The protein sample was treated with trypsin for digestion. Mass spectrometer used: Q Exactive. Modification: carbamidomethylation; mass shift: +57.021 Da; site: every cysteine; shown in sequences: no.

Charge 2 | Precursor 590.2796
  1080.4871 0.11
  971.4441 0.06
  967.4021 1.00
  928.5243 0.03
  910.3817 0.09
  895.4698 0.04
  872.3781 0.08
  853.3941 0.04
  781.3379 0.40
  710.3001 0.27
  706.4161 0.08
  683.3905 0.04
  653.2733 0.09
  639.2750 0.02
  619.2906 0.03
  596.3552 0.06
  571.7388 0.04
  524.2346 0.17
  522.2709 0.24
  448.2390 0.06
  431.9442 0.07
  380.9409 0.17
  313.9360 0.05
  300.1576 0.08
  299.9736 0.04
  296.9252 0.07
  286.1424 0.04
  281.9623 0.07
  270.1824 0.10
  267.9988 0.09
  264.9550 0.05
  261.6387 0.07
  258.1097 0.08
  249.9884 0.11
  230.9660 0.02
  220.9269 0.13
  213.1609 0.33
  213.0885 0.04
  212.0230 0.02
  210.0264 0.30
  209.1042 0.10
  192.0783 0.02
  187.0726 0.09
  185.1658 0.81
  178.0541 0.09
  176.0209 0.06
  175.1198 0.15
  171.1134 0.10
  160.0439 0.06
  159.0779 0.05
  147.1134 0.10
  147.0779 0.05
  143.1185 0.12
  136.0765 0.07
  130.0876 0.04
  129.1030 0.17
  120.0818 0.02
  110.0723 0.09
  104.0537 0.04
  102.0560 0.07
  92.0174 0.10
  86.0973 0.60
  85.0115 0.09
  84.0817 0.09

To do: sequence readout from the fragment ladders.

At charge 2+, a precursor m/z of 590.2796 gives a neutral mass of 1178.545 Da.

From the C-terminus, the y series, with water plus one proton (19.018) as its origin:
y1 175.1198: +156.1020 = R
y(n) 524.2346: +349.1148 = a gap that this step does not resolve
y(n) 653.2733: +129.0387 = E
y(n) 710.3001: +57.0268 = G
y(n) 781.3379: +71.0378 = A
y(n) 910.3817: +129.0438 = E
y(n) 967.4021: +57.0204 = G
y(n) 1080.4871: +113.0850 = L/I
Remainder from the last y ion to MH+: 99.06 = V

b-ion ladder, read starting at the N-terminus, from a single proton (1.007):
b2 213.1609: +212.1536 = a gap consistent with L/I + V
b3 270.1824: +57.0215 = G

Partial sequence: VLGEAGE{349.1148}R. L stands for leucine or isoleucine, which have the same mass.

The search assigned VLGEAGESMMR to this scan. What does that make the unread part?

349.1148 = SMM (calculated 349.113)
Whole peptide: calculated 1178.542 Da, measured 1178.545.

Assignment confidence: high
What each peak is:
86.0973	immonium L/I
102.0560	immonium E
104.0537	immonium M
143.1185	int LG-CO
159.0779	int GE-CO
171.1134	int LG
175.1198	y1
185.1658	a2
187.0726	int GE
213.1609	b2
258.1097	int GEA
270.1824	b3
300.1576	int LGE
524.2346	y4
653.2733	y5
710.3001	y6
781.3379	y7
910.3817	y8
967.4021	y9
1080.4871	y10